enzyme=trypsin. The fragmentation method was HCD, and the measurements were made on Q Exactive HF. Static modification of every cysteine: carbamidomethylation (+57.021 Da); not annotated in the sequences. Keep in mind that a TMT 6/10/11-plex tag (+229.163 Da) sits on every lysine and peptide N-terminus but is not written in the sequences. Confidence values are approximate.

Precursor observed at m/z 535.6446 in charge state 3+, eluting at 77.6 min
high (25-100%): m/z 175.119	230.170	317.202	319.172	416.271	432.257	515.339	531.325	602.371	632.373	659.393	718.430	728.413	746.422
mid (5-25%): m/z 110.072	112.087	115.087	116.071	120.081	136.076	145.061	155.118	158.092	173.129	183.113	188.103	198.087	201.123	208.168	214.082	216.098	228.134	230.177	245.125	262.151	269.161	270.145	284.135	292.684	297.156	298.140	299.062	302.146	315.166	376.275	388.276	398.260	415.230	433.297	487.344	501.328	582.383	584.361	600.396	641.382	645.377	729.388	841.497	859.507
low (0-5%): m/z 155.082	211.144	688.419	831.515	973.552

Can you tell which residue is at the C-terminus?
Residue: arginine (R).

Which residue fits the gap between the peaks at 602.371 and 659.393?
Gap: 57.022 | Match: glycine (G) | Residue mass: 57.021

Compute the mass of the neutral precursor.
Taking the proton mass 1.00728 off the m/z and then multiplying by 3 gives 1603.912 Da.

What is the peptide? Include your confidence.
#1 SVVSGSINTVLGSR	high

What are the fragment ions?
| m/z | ion |
|---|---|
| 112.087 | imm(R-NH3) |
| 145.061 | SG internal |
| 158.092 | y1-NH3 |
| 173.129 | SI-CO internal |
| 175.119 | y1 |
| 183.113 | SI-H2O internal |
| 188.103 | NT-CO internal |
| 198.087 | NT-H2O internal |
| 201.123 | SI internal |
| 216.098 | NT internal |
| 228.134 | IN internal |
| 230.170 | whole tag |
| 245.125 | y2-NH3 |
| 262.151 | y2 |
| 297.156 | SIN-H2O internal |
| 302.146 | y3-NH3 |
| 315.166 | SIN internal |
| 317.202 | b1 |
| 319.172 | y3 |
| 388.276 | a2 |
| 398.260 | b2-H2O |
| 415.230 | y4-NH3 |
| 416.271 | b2 |
| 432.257 | y4 |
| 487.344 | a3 |
| 515.339 | b3 |
| 531.325 | y5 |
| 584.361 | b4-H2O |
| 602.371 | b4 |
| 632.373 | y6 |
| 641.382 | b5-H2O |
| 659.393 | b5 |
| 718.430 | a6 |
| 728.413 | b6-H2O |
| 729.388 | y7-NH3 |
| 746.422 | b6 |
| 831.515 | a7 |
| 841.497 | b7-H2O |
| 859.507 | b7 |
| 973.552 | b8 |

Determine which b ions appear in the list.
b1, b2, b3, b4, b5, b6, b7 and b8.

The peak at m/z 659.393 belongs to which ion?
The peak at m/z 659.393 is b5: the first 5 residues (SVVSG), charge 1+.

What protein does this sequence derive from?
Perilipin-2 (PLIN2, Q99541), residues 154 to 167.